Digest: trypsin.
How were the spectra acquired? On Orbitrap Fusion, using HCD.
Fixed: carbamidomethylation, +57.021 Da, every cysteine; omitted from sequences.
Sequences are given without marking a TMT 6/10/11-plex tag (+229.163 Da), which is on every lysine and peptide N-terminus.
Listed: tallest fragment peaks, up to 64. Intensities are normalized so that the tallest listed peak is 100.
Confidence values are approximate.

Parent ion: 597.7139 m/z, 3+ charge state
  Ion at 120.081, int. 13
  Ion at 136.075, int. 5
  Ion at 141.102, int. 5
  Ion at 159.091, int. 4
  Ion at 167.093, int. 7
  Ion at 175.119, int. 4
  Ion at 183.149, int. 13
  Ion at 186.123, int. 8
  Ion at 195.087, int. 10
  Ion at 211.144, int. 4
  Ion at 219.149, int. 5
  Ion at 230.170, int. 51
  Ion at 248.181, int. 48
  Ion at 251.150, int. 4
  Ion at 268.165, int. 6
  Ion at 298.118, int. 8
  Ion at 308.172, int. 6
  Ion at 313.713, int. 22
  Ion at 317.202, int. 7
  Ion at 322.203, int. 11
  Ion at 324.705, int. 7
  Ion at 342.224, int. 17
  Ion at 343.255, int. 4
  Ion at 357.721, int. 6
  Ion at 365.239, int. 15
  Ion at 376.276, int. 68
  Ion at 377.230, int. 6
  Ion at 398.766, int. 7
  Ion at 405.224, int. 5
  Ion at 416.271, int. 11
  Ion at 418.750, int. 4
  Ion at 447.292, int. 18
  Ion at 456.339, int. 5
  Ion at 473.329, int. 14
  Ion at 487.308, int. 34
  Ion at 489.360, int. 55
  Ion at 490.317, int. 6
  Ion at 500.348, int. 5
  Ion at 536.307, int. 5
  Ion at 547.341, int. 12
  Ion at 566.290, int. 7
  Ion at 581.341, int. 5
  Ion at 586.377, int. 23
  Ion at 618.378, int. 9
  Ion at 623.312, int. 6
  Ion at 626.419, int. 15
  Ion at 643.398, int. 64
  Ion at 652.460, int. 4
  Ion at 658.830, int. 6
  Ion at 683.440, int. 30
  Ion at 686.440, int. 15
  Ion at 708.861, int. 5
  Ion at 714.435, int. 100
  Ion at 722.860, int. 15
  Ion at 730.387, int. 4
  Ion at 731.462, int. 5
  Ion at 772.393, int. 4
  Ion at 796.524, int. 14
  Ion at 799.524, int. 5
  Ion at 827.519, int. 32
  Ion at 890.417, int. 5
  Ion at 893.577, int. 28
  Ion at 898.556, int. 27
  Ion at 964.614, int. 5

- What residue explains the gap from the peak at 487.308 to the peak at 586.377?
  The gap equals 99.069 and corresponds to valine (V), which has a residue mass of 99.068.

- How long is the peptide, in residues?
  14 residues long.

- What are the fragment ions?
  y_1 +K (376.276), y_2 +L (489.360), y_3 +H (626.419), y_3^2+ (313.713), y_4 +G (683.440), y_4^2+ (342.224), y_5 +L (796.524), y_5^2+ (398.766), y_6 +P (893.577), y_6^2+ (447.292), y_7 +A (964.614), b_1 +S (317.202), b_2 +V (416.271), b_3 +A (487.308), b_4 +V (586.377), b_5 +G (643.398), b_6 +A (714.435), b_7 +L (827.519), b_8 +A (898.556), a_6 (686.440), a_7 (799.524), int GH-28 (167.093), int PL-28 (183.149), int GH (195.087), int PL (211.144), int HL (251.150), int PLG (268.165), int LGH (308.172), int PLGH (405.224), cleaved tag (230.170)

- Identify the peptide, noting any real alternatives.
  SVAVGALAPLGHLK
Match confidence: confident

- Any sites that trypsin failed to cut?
  None.